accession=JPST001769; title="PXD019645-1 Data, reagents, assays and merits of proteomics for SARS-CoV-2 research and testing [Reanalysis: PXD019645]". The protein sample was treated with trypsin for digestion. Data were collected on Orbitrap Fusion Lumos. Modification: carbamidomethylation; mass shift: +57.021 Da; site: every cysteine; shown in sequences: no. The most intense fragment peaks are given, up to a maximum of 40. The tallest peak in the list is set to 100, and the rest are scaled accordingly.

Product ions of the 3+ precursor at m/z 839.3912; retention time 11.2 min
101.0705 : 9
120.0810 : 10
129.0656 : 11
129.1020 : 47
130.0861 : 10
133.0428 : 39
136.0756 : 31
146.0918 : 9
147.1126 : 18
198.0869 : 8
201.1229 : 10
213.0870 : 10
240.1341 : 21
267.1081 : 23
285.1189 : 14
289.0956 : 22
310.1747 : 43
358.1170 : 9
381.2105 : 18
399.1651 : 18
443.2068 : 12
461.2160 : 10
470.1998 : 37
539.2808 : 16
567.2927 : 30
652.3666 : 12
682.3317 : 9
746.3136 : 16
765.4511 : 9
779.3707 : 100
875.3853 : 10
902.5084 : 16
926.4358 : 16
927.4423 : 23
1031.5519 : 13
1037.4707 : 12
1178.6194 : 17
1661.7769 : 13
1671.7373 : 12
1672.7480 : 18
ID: AGCSIVEKPEGGGGYQFPDWAYK, probability 90%
Mods: only the fixed ones
Molecular formula: C114H162N28O35S
Error: +1.6 ppm
Cleavages seen: 9 of 22
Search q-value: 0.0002
Peak annotations:
- a2, 101.0705
- immonium F, 120.0810
- b2, 129.0656
- y1-H2O, 129.1020
- y1-NH3, 130.0861
- immonium C(cam), 133.0428
- immonium Y, 136.0756
- y1, 147.1126
- internal SI, 201.1229
- internal PD, 213.0870
- b3, 289.0956
- y2, 310.1747
- b4-H2O, 358.1170
- y3, 381.2105
- internal PDW, 399.1651
- internal PDWA, 470.1998
- y4, 567.2927
- y6, 779.3707
- y7, 926.4358
- y8-NH3, 1037.4707
- y15, 1671.7373
- y15 iso1, 1672.7480